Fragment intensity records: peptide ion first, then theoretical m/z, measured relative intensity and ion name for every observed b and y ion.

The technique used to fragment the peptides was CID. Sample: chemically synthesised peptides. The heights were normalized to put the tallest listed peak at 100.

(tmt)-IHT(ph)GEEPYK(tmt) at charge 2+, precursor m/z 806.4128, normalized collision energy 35
m_z:343.254 int:7 ann:b1 / m_z:359.678 int:2 ann:b4++ / m_z:376.276 int:18 ann:y1 / m_z:383.221 int:1 ann:y4++ / m_z:447.742 int:2 ann:y5++ /
m_z:480.313 int:7 ann:b2 / m_z:488.721 int:2 ann:b6++ / m_z:537.247 int:2 ann:b7++ / m_z:539.339 int:2 ann:y2 / m_z:566.760 int:2 ann:y7++ /
m_z:618.779 int:100 ann:b8++ / m_z:635.289 int:8 ann:y8++ / m_z:636.392 int:44 ann:y3 / m_z:661.327 int:5 ann:b3 / m_z:718.349 int:4 ann:b4 /
m_z:765.434 int:43 ann:y4 / m_z:847.391 int:18 ann:b5 / m_z:894.477 int:5 ann:y5 / m_z:951.498 int:54 ann:y6 / m_z:976.434 int:18 ann:b6 /
m_z:1073.487 int:1 ann:b7 / m_z:1132.512 int:4 ann:y7 / m_z:1236.550 int:3 ann:b8 / m_z:1269.571 int:2 ann:y8

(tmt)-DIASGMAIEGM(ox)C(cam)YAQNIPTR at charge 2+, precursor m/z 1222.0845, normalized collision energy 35
m_z:373.219 int:14 ann:y3 / m_z:458.281 int:29 ann:b2 / m_z:529.318 int:29 ann:b3 / m_z:616.350 int:14 ann:b4 / m_z:673.372 int:29 ann:b5 /
m_z:728.405 int:14 ann:y6 / m_z:799.442 int:14 ann:y7 / m_z:804.412 int:57 ann:b6 / m_z:875.449 int:71 ann:b7 / m_z:962.505 int:14 ann:y8 /
m_z:988.534 int:71 ann:b8 / m_z:1117.576 int:100 ann:b9 / m_z:1122.536 int:29 ann:y9 / m_z:1174.598 int:29 ann:b10 / m_z:1326.593 int:57 ann:y11 /
m_z:1455.635 int:43 ann:y12 / m_z:1568.720 int:14 ann:y13 / m_z:1639.757 int:29 ann:y14

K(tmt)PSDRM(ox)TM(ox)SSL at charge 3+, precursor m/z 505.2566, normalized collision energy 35
m_z:219.134 int:8 ann:y2 / m_z:306.166 int:6 ann:y3 / m_z:329.192 int:3 ann:b4++ / m_z:407.243 int:3 ann:b5++ / m_z:429.196 int:8 ann:y7++ /
m_z:453.201 int:5 ann:y4 / m_z:455.318 int:89 ann:b2 / m_z:480.760 int:5 ann:b6++ / m_z:486.710 int:77 ann:y8++ / m_z:530.226 int:3 ann:y9++ /
m_z:531.284 int:3 ann:b7++ / m_z:578.752 int:3 ann:y10++ / m_z:604.802 int:45 ann:b8++ / m_z:648.318 int:44 ann:b9++ / m_z:691.834 int:100 ann:b10++ /
m_z:701.284 int:11 ann:y6

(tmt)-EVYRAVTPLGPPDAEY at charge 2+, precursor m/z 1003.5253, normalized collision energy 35
m_z:359.213 int:4 ann:b1 / m_z:458.281 int:3 ann:b2 / m_z:573.329 int:3 ann:b8++ / m_z:594.241 int:3 ann:y5 / m_z:621.345 int:6 ann:b3 /
m_z:629.871 int:5 ann:b9++ / m_z:658.382 int:7 ann:b10++ / m_z:691.293 int:25 ann:y6 / m_z:706.909 int:8 ann:b11++ / m_z:748.315 int:10 ann:y7 /
m_z:755.435 int:5 ann:b12++ / m_z:777.446 int:13 ann:b4 / m_z:812.948 int:100 ann:b13++ / m_z:848.483 int:23 ann:b5 / m_z:861.399 int:5 ann:y8 /
m_z:912.988 int:74 ann:b15++ / m_z:947.551 int:18 ann:b6 / m_z:958.452 int:24 ann:y9 / m_z:1048.599 int:28 ann:b7 / m_z:1059.499 int:8 ann:y10 /
m_z:1145.652 int:1 ann:b8 / m_z:1258.736 int:18 ann:b9 / m_z:1315.757 int:25 ann:b10 / m_z:1385.706 int:3 ann:y13 / m_z:1412.810 int:2 ann:b11 /
m_z:1548.769 int:4 ann:y14 / m_z:1647.838 int:3 ann:y15